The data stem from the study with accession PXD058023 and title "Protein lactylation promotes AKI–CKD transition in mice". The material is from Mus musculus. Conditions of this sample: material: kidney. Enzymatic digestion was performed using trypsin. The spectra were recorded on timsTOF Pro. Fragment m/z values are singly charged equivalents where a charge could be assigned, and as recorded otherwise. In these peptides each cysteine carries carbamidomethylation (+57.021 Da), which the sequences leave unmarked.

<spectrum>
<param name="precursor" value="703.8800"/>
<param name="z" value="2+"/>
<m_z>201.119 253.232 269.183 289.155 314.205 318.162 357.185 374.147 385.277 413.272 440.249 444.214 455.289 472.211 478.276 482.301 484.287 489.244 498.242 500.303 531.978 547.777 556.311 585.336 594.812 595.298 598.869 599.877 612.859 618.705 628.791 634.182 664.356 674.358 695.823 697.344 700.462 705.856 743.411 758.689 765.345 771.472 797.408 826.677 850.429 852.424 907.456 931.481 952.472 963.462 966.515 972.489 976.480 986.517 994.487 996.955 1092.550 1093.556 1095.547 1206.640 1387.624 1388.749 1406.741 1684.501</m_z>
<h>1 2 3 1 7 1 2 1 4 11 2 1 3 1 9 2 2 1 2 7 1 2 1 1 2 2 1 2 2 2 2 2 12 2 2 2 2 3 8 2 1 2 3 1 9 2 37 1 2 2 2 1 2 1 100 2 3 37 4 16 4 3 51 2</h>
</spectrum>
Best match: SLLVSGWWGFVR (confidence 99%)
Chemical formula: C69H99N17O15
Calculated monoisotopic mass: 1405.7507 Da
Explained intensity: 65%
Organism: Mus musculus
Precursor neutral mass: 1405.745 Da
Order taken from the database: S1-L2, F10-R12
What each peak is: b3 (314.205), a4 (385.277), b4 (413.272), y4 (478.276), b5-H2O (482.301), y8-NH3++ (489.244), b5 (500.303), y10-H2O++ (594.812), y5 (664.356), b7 (743.411), y6 (850.429), y7 (907.456), y8-H2O (976.480), b9 (986.517), y8 (994.487), y9 (1093.556), y10 (1206.640)